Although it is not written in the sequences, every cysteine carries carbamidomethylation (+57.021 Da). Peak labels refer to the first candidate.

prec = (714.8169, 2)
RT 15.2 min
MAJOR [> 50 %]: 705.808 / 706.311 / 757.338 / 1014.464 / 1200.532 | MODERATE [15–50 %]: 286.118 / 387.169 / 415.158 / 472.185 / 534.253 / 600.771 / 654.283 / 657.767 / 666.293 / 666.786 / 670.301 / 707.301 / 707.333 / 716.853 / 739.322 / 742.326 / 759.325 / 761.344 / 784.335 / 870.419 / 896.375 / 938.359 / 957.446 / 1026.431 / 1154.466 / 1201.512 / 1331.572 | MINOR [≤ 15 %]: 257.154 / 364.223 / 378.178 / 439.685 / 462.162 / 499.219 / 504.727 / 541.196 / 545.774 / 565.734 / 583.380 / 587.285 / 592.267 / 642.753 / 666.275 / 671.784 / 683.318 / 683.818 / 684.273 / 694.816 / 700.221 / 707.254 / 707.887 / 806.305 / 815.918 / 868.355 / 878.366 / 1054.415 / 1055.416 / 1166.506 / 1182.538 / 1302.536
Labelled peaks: 286.12 is b3+; 415.16 is b4+; 439.69 is b9-H2O++; 472.19 is b5+; 541.20 is b6-H2O+; 600.77 is y11++; 654.28 is b7-H2O+; 666.29 is y12++; 670.30 is y5+; 705.81 is precursor-H2O++; 706.31 is precursor-NH3++; 739.32 is y6-H2O+; 757.34 is y6+; 759.33 is b8+; 870.42 is y7+; 878.37 is b9-H2O+; 896.38 is b9+; 957.45 is y8+; 1014.46 is y9+; 1154.47 is b11+; 1200.53 is y11+; 1331.57 is y12+
Peptide candidates:
1) PMGEGSISHEEQK: 0.99
Molecular formula: C58H93N17O23S; Theoretical neutral mass: 1427.6351 Da; Error: -11.1 ppm; Share of listed intensity explained: 54%; Bonds covered: 10 of 12; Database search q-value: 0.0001; Measured neutral mass: 1427.619 Da; Residues whose order the peaks leave open: Q12-K13

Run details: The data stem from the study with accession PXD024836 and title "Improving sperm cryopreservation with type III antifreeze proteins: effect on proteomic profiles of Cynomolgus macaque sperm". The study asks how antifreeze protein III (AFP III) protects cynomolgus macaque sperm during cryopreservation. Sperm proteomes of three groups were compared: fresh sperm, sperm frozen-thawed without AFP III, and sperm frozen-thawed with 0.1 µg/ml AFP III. Conditions of this sample: organism: Macaca fascicularis; material: sperm. Digestion of the proteins employed trypsin. Instrument | timsTOF Pro.